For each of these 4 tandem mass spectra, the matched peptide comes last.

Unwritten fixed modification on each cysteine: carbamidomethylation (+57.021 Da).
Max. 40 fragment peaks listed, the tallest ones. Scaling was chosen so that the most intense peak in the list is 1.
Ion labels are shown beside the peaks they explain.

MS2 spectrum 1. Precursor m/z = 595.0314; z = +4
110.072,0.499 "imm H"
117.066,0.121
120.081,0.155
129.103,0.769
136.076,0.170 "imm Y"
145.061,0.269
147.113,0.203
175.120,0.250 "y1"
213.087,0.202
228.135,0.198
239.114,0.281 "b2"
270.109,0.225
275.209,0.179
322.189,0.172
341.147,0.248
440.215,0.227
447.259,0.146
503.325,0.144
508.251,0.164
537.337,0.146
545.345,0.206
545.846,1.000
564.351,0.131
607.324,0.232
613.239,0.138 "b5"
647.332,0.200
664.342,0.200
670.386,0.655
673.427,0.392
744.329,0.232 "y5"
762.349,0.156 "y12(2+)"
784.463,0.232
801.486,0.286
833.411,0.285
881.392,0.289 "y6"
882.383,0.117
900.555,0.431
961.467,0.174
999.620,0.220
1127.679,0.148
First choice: THMQDLKDVTNNVHYENYR, probable, 90%
PTMs: none
Protein's organism: Homo sapiens

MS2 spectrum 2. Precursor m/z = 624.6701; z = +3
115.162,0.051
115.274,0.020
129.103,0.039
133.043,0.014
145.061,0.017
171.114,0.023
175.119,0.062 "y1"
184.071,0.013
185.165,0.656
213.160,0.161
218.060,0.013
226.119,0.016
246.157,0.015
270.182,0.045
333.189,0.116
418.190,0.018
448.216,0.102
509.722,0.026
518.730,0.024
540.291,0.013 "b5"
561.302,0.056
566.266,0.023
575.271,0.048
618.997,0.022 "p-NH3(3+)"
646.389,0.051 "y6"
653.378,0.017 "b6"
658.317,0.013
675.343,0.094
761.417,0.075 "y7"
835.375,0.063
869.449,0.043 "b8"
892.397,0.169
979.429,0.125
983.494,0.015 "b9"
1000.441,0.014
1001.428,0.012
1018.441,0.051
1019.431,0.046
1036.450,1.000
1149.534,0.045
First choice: TARPNITDNKDGTITVR, probable, 90%
PTMs: none
Protein's organism: Homo sapiens

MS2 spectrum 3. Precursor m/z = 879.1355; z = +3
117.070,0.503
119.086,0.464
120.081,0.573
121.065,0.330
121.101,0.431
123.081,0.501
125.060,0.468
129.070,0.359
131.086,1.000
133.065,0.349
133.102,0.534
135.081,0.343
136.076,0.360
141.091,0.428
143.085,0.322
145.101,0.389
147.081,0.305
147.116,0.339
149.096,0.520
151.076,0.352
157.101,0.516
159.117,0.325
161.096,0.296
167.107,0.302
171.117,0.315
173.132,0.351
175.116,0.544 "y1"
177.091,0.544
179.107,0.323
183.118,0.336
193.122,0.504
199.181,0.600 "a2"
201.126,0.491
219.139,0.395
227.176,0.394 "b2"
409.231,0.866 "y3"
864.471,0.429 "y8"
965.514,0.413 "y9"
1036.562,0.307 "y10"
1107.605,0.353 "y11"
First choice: LISPESTVM[Oxidation]LLEAQAATGGIIDPHR, probable, 90%
PTMs: oxidation on M9
Protein's organism: Homo sapiens

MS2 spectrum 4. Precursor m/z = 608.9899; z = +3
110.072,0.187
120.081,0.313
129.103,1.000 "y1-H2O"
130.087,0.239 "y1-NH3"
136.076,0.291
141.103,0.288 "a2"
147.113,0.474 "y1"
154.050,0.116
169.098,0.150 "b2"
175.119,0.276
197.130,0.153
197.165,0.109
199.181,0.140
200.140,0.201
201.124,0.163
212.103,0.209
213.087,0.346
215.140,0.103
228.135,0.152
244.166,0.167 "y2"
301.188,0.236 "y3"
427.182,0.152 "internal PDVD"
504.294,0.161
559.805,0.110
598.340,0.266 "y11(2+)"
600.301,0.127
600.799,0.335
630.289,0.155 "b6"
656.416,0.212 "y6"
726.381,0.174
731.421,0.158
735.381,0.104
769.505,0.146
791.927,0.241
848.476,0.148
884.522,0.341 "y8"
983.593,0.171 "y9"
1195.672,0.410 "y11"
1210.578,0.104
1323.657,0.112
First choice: APNISM[Oxidation]PDVDLNLKGPK, confident, 99%
PTMs: oxidation on M6
Protein's organism: Homo sapiens

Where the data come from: The material is from Homo sapiens. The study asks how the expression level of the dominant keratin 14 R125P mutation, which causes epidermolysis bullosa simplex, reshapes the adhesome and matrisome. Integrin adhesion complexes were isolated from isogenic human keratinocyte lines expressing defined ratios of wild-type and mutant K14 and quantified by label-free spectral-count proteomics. Digested with trypsin. Spectra from Q Exactive HF.